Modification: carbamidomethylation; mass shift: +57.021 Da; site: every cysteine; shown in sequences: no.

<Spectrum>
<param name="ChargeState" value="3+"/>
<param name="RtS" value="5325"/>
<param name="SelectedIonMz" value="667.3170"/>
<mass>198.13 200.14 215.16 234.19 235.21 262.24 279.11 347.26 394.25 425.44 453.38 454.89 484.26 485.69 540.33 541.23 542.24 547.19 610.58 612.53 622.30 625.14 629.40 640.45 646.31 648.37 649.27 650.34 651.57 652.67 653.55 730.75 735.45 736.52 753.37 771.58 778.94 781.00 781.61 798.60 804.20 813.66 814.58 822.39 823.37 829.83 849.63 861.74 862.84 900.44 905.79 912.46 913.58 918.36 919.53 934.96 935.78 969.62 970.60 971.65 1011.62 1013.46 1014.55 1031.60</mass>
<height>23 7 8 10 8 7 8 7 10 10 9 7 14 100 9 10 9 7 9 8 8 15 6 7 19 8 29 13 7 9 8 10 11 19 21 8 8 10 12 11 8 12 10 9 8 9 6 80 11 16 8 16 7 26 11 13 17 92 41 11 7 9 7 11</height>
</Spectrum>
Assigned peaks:
  234.19 y2
  347.26 y3
  484.26 y4
  612.53 y5
  969.62 y8
  485.69 y8^2
  730.75 y12^2
  804.20 y13^2
  861.74 y14^2
  934.96 y15^2
  279.11 b2
  394.25 b3
  541.23 b4
  918.36 b7
  1031.60 b8
  753.37 b6-H2O
  900.44 b7-H2O
  1013.46 b8-H2O
  629.40 b10-H2O^2
  919.53 b7 13C
  970.60 y8 13C
  1014.55 b8-H2O 13C
Sequence: MM(ox)DFETFLPM(ox)LQHISK
P(correct): 95%
Could also be: M(ox)MDFETFLPM(ox)LQHISK, probability 5%
Localization is not certain.
Explained intensity: 54% | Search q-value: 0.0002 | From protein: Myosin light chain 3 (Myl3, P09542) | Protein positions: 117-132 | Neutral mass: 1998.929 Da

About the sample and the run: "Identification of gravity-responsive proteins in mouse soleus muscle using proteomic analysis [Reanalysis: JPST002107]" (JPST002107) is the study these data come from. Taxonomy: Mus musculus. Proteins were digested with trypsin. These are CID spectra acquired on LTQ Orbitrap Elite. Fragment tolerance: 0.5 m/z.